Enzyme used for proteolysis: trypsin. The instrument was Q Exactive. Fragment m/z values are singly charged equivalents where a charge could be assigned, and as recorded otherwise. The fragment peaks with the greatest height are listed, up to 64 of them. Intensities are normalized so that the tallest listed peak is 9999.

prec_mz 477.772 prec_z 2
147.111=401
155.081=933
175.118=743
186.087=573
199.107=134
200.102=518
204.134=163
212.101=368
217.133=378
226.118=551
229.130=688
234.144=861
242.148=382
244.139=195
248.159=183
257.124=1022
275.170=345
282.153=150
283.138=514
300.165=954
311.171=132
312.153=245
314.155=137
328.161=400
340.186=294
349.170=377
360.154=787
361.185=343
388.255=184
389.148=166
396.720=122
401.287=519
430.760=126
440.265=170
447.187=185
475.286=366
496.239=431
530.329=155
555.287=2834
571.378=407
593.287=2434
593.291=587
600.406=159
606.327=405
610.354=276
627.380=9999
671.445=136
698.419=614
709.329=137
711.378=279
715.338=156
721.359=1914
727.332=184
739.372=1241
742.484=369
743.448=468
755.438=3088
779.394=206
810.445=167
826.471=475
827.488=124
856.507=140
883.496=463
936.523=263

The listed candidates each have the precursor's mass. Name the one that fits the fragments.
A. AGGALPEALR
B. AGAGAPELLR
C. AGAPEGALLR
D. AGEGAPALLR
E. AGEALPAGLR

Candidate B.

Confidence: almost certain, 99%
Assignments:
* 627.380 = y5
* 755.438 = y7
* 257.124 = b4
* 300.165 = a5
* 175.118 = y1
* 229.130 = a4
* 698.419 = y6
* 186.087 = int(GAG)
* 226.118 = int(GAP)
* 401.287 = y3
* 200.102 = b3
* 826.471 = y8
* 883.496 = y9
* 328.161 = b5
* 340.186 = int(PEL)
* 610.354 = y5-NH3
* 530.329 = y4